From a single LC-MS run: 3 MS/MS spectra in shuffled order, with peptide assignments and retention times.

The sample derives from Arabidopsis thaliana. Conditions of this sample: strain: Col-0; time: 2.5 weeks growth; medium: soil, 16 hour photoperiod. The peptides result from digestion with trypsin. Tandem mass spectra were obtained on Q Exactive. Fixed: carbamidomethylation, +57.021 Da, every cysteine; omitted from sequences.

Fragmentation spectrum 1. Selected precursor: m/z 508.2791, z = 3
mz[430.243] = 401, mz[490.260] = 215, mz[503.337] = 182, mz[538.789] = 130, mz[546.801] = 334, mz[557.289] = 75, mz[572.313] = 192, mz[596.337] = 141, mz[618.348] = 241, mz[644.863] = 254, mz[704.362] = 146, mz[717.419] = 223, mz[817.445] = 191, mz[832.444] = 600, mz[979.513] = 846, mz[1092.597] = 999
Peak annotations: 430.243 [y11(3+)]; 490.260 [y8(2+)]; 546.801 [y9(2+)]; 572.313 [int(PVLFD)]; 596.337 [y10(2+)]; 618.348 [y5]; 644.863 [y11(2+)]; 717.419 [y6]; 832.444 [y7]; 979.513 [y8]; 1092.597 [y9]
Possible identities:
1. SFPVLFDVDKVEK | confident, 99%
Elution time: 37.1 minutes

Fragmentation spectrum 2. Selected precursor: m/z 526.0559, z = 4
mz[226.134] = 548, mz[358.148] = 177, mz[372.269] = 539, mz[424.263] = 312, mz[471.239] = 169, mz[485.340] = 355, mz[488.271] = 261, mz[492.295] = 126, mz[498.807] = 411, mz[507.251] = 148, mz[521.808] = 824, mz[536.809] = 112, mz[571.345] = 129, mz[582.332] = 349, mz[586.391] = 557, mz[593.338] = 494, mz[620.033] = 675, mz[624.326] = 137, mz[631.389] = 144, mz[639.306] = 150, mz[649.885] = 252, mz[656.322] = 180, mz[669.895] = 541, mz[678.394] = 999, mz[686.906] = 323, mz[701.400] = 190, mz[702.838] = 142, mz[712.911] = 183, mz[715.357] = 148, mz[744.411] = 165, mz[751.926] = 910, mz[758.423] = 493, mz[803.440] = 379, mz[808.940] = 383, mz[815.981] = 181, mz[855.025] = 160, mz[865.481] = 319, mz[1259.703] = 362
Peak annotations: 485.340 [y4]; 488.271 [b8(2+)]; 536.809 [b9(2+)]; 582.332 [y15(3+)]; 586.391 [y5]; 593.338 [b10(2+)]; 620.033 [y16(3+)]; 649.885 [b11(2+)]; 678.394 [b12(2+)]; 744.411 [b6-H2O]; 751.926 [y13(2+)]; 758.423 [b13(2+)]; 803.440 [y7]; 808.940 [b14(2+)]; 815.981 [y14(2+)]; 865.481 [b15(2+)]
Possible identities:
1. DKLNKYGRPLLGCTIKPK | confident, 99%
Elution time: 25.8 minutes

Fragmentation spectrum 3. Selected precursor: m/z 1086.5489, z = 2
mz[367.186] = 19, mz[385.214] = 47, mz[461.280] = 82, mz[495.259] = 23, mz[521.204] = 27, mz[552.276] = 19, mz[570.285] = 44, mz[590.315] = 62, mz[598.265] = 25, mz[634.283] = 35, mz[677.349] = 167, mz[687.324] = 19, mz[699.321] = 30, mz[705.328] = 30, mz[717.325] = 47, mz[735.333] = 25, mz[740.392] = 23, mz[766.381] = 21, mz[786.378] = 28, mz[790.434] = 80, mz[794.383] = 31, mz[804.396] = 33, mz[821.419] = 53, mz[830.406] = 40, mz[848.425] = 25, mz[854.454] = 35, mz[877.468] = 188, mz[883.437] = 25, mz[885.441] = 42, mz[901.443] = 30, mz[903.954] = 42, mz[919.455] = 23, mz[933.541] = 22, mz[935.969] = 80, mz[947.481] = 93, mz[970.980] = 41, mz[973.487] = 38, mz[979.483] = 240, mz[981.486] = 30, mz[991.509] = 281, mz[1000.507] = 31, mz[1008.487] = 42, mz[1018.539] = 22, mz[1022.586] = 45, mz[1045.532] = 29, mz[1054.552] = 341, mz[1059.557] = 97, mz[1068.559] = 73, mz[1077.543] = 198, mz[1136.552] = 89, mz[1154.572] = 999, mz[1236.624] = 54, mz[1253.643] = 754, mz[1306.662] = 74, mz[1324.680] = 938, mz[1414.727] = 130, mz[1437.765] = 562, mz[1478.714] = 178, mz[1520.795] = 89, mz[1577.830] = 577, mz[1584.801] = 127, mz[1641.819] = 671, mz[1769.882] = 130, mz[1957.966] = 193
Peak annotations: 385.214 [b4-H2O]; 461.280 [y4]; 570.285 [b6-H2O]; 590.315 [y5]; 677.349 [y6]; 717.325 [b7-H2O]; 735.333 [b7]; 790.434 [y7]; 821.419 [y15(2+)]; 830.406 [b8-H2O]; 848.425 [b8]; 877.468 [y8]; 885.441 [y16(2+)]; 901.443 [b9-H2O]; 919.455 [b9]; 935.969 [y17(2+)]; 947.481 [y18-CH4SO(2+)]; 970.980 [y18-NH3(2+)]; 979.483 [y18(2+)]; 991.509 [y9]; 1000.507 [b10-H2O]; 1018.539 [b10]; 1054.552 [precursor-CH4SO(2+)]; 1077.543 [precursor-H2O(2+)]; 1136.552 [y10-H2O]; 1154.572 [y10]; 1236.624 [y11-NH3]; 1253.643 [y11]; 1306.662 [y12-H2O]; 1324.680 [y12]; 1437.765 [y13]; 1478.714 [b14-NH3]; 1520.795 [y14-CH4SO]; 1577.830 [y15-CH4SO]; 1584.801 [y14]; 1641.819 [y15]; 1769.882 [y16]; 1957.966 [y18]
Possible identities:
1. TISTQGM[+15.9949]LAVYNSLSEEGKK | confident, 99%
Elution time: 32.1 minutes